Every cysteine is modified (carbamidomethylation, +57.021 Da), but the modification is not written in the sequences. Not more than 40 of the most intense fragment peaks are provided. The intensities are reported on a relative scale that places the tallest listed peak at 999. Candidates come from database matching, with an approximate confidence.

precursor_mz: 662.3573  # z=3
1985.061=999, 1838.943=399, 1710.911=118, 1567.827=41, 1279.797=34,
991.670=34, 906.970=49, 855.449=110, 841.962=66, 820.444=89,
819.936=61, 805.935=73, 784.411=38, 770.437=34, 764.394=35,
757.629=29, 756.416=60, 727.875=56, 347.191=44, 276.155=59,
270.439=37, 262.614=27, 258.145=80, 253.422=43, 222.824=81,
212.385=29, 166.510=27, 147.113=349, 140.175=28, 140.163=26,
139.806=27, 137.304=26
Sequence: LREWSGSLSGRPQLAAEK (90%)
PTMs: none | Elemental formula: C86H141N27O27 | Share of listed intensity explained: 43% | Protein match: Archaeal thermosome subunit (ths2, A0A060HGQ0) | Precursor neutral mass: 1984.050 Da
Ion assignments: 1838.943 b17, 147.113 y1, 855.449 b16(2+), 820.444 b15(2+) iso1, 258.145 y2-H2O, 819.936 b15(2+), 756.416 y7, 276.155 y2, 727.875 b13(2+), 347.191 y3, 1567.827 b14, 784.411 b14(2+)

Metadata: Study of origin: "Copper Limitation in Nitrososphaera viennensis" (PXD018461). The sample material stems from Nitrososphaera viennensis EN76. Recorded for this sample: strain: EN76; material: cells; treatment: copper limitation (TETA chelator); time: 13 days; extract: TRIzol protein extract. The proteins were cleaved with trypsin. Instrument | Q Exactive Plus. Multiply charged fragments may be listed at their singly charged m/z, since the data were charge-deconvoluted.